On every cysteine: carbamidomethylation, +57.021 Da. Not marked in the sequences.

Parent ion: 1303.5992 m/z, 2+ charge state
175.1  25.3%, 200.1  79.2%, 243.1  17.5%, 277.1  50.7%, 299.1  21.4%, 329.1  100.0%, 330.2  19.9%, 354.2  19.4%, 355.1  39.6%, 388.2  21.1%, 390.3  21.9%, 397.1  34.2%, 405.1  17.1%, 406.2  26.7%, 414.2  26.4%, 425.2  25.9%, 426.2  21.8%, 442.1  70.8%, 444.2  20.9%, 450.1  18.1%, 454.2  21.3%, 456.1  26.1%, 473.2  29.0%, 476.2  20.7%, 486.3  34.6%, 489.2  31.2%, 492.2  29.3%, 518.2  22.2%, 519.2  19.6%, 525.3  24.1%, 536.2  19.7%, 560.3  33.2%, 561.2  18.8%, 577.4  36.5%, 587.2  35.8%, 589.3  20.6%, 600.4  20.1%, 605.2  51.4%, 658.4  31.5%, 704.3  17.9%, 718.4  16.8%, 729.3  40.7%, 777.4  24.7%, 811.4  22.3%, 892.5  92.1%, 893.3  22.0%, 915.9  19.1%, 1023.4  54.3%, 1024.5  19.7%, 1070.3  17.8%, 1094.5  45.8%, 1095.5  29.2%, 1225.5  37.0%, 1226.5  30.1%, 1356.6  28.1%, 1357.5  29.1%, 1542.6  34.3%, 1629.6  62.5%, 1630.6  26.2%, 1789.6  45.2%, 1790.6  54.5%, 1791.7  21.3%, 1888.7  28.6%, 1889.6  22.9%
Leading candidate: AQEIYIVCSGEMMAMYAANNIAR, probability 0.99
Modifications: only the fixed ones
Formula: C110H176N30O35S4
Theoretical neutral mass: 2605.1797 Da
Mass error: +1.6 ppm
Intensity explained: 60%
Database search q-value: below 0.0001
Source protein: Nitrogenase iron protein (nifH, O34106)
Position in protein: 143-165
Observed mass: 2605.184 Da
Ion assignments: 175.1: y1; 200.1: b2; 329.1: b3; 414.2: a4; 425.2: b4-NH3; 442.1: b4; 456.1: y4-NH3; 473.2: y4; 587.2: y5; 605.2: b5; 658.4: y6; 718.4: b6; 729.3: y7; 892.5: y8; 893.3: y8 isotope; 1023.4: y9; 1024.5: y9 isotope; 1094.5: y10; 1095.5: y10 isotope; 1225.5: y11; 1226.5: y11 isotope; 1356.6: y12; 1357.5: y12 isotope; 1542.6: y14; 1629.6: y15; 1630.6: y15 isotope; 1789.6: y16; 1790.6: y16 isotope; 1888.7: y17; 1889.6: y17 isotope

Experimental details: Sample species: Trichodesmium erythraeum IMS101. Sample conditions: strain: IMS101. Cleaved with trypsin. Spectra from Orbitrap Fusion. The fragment scans are low resolution (about ±0.5 m/z).